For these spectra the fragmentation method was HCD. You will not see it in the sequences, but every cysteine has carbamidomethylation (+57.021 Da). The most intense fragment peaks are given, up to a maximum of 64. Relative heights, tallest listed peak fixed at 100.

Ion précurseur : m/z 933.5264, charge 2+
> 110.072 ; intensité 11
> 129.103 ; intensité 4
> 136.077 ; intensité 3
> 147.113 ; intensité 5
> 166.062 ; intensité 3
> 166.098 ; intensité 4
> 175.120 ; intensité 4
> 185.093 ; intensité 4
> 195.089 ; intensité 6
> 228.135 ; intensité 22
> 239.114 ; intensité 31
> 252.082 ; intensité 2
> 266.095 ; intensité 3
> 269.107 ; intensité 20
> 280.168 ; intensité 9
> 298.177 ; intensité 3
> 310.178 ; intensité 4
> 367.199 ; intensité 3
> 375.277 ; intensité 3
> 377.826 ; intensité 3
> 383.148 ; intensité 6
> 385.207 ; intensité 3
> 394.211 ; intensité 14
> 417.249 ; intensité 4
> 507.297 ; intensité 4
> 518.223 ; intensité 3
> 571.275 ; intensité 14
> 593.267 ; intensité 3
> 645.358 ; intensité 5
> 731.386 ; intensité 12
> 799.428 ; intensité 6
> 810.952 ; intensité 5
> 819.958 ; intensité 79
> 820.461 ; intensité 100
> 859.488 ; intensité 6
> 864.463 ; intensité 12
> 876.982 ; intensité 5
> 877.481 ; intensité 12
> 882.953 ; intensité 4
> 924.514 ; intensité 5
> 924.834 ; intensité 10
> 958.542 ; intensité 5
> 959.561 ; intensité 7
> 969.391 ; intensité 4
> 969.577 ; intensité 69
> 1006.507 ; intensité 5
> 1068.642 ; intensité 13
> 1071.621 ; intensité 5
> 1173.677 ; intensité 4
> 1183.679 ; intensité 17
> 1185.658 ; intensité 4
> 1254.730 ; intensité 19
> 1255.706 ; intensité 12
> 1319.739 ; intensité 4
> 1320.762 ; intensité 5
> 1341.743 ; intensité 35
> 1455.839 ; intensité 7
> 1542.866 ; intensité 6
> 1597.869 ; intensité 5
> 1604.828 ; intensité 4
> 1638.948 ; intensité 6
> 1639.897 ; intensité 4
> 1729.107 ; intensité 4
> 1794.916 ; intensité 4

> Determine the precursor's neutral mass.
Computed: 1865.038 Da. Method: (m/z − 1.00728) × 2.

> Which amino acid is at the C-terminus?
It is arginine (R).

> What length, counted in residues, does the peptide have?
Length: 17 residues.

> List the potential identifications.
INPSLSADVPKVEVLER
Confidence: very strong, 99%

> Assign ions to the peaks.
{"175.120": "y1", "185.093": "int. PS", "228.135": "b2", "280.168": "int. PSL-H2O", "298.177": "int. PSL", "385.207": "int. PSLS", "394.211": "b4-H2O", "417.249": "y3", "507.297": "b5-H2O", "571.275": "int. PSLSAD", "645.358": "y5", "810.952": "y15-H2O 2+", "819.958": "y15 2+", "820.461": "y15 2+ M+1", "876.982": "y16 2+", "924.514": "precursor-H2O 2+", "969.577": "y8", "1068.642": "y9", "1183.679": "y10", "1254.730": "y11", "1341.743": "y12"}

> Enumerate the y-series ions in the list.
y1, y3, y5, y8, y9, y10, y11, y12, y15 and y16.

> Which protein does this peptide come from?
Ethanolamine kinase 2 (ETNK2, Q9NVF9), residues 211 to 227.

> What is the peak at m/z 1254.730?
At m/z 1254.730 the ion is y11, which denotes the last 11 residues (ADVPKVEVLER), charge 1+.

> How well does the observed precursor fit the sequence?
The calculated m/z equals 933.5202; accordingly, the error equals +6.7 ppm.